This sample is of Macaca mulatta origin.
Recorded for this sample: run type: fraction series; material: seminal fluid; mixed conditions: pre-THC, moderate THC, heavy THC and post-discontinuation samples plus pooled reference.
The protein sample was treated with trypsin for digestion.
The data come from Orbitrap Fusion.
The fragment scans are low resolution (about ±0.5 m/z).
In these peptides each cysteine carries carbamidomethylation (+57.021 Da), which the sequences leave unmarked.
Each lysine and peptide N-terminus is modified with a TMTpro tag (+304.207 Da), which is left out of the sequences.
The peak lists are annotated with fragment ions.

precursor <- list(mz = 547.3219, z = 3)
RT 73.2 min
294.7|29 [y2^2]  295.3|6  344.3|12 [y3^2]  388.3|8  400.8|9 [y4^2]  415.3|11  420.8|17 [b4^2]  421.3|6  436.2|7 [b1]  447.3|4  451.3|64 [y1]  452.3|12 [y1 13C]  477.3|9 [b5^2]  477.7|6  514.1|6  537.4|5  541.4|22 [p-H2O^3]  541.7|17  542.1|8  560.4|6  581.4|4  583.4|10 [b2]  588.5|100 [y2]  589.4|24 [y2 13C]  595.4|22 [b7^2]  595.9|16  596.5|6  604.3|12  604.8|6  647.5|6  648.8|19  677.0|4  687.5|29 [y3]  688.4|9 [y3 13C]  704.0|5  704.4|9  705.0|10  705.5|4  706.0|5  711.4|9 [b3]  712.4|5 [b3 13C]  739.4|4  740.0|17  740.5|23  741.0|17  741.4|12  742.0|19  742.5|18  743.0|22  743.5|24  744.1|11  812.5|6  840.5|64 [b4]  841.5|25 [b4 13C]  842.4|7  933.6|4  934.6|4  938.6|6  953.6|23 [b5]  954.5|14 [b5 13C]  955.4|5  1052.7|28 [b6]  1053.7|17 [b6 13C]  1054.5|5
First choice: MFQEIVHK, 99%
Formula: C63[13C]14H124N14[15N]4O18S | Calculated mass: 1638.9413 Da | Error: +1.6 ppm | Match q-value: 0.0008